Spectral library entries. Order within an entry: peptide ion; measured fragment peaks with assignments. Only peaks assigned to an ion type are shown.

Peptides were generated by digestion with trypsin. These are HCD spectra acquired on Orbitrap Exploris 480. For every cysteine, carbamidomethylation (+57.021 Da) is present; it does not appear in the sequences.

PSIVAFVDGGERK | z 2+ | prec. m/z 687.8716
(120.0807, 10%) (Imm-F)
(129.1021, 33%) (y1-H2O)
(130.0862, 11%) (y1-NH3)
(147.1125, 23%) (y1)
(157.0968, 13%) (a2)
(167.0808, 22%) (b2-H2O)
(185.0916, 52%) (b2)
(201.1231, 16%) (int. SI)
(280.1650, 40%) (b3-H2O)
(298.1756, 62%) (b3)
(397.2438, 28%) (b4)
(450.2713, 10%) (b5-H2O)
(468.2821, 18%) (b5)
(546.2985, 49%) (y5)
(615.3509, 14%) (b6)
(661.3254, 61%) (y6)
(678.8688, 10%) (precursor-H2O^2)
(760.3931, 48%) (y7)
(907.4620, 70%) (y8)
(978.4987, 100%) (y9)
(1077.5679, 61%) (y10)
(1190.6497, 12%) (y11)
(1277.6814, 14%) (y12)
Conf.: 99%

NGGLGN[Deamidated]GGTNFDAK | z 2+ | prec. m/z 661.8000
(129.1020, 48%) (y1-H2O)
(130.0861, 15%) (y1-NH3)
(147.1125, 38%) (y1)
(172.0714, 29%) (b2)
(200.1389, 13%) (y2-H2O)
(201.1227, 32%) (y2-NH3)
(218.1495, 100%) (y2)
(229.0922, 39%) (b3)
(333.1756, 7%) (y3)
(734.3408, 7%) (y7-H2O)
(735.3295, 14%) (y7-NH3)
(809.3791, 14%) (y8)
(924.4017, 15%) (y9)
(963.4153, 7%) (y10-H2O)
(981.4255, 49%) (y10)
Conf.: 98%

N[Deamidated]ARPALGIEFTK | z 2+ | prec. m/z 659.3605
(102.0547, 14%) (Imm-E)
(120.0806, 53%) (Imm-F)
(129.1021, 54%) (y1-H2O)
(130.0860, 21%) (y1-NH3)
(147.1125, 43%) (y1)
(230.1489, 8%) (y2-H2O)
(248.1599, 34%) (y2)
(343.1683, 11%) (b3)
(395.2277, 21%) (y3)
(462.2536, 6%) (b9^2)
(524.2736, 8%) (y4)
(601.8472, 100%) (y11^2)
(624.3425, 7%) (b6)
(650.3530, 13%) (precursor-H2O^2)
(650.8510, 20%) (precursor-NH3^2)
(681.3683, 14%) (b7)
(766.4576, 6%) (a8)
(794.4510, 18%) (b8)
(923.4926, 51%) (b9)
(975.5471, 15%) (y9)
(1070.5658, 22%) (b10)
(1171.6110, 12%) (b11)
Conf.: 99%